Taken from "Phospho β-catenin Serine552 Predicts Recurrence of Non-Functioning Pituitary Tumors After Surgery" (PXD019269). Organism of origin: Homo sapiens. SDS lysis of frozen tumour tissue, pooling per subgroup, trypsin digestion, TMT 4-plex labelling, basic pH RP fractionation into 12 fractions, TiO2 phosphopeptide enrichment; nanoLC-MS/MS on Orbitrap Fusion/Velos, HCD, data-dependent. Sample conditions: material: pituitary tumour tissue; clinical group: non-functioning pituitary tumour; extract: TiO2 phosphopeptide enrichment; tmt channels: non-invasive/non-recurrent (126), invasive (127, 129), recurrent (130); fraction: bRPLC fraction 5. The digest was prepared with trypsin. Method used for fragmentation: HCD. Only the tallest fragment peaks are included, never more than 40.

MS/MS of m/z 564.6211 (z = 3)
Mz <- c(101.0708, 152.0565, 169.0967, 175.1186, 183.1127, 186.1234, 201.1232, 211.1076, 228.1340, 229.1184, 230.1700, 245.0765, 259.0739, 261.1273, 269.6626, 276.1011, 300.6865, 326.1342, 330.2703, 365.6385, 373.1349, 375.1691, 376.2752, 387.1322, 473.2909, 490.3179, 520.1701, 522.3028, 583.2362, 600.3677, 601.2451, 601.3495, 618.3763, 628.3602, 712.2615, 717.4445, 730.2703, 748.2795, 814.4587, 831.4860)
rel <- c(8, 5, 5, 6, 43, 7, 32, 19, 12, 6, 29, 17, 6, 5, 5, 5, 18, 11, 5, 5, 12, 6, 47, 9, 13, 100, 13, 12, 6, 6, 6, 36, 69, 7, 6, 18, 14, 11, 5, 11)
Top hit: EVDEQM[Oxidation]LNVQNK[TMT6plex] (prob. 99%)
Modified residues: oxidation on M6 and a TMT 6/10/11-plex tag on K12; Bond coverage: 8 of 11; Measured neutral mass: 1690.841 Da; Stretches of unproven order: E1-V2, D3-Q5
Assignments: 101.0708 Imm-Q | 201.1232 a2 | 211.1076 b2-H2O | 228.1340 internal-LN | 229.1184 b2 | 230.1700 tag ion | 245.0765 internal-DE | 261.1273 internal-M[Oxidation]L | 276.1011 internal-QM[Oxidation] | 326.1342 b3-H2O | 373.1349 internal-DEQ | 375.1691 internal-M[Oxidation]LN | 376.2752 y1 | 473.2909 y2-NH3 | 490.3179 y2 | 520.1701 internal-DEQM[Oxidation] | 583.2362 b5-H2O | 600.3677 y3-H2O | 601.2451 b5 | 601.3495 y3-NH3 | 618.3763 y3 | 717.4445 y4 | 730.2703 b6-H2O | 748.2795 b6 | 814.4587 y5-NH3 | 831.4860 y5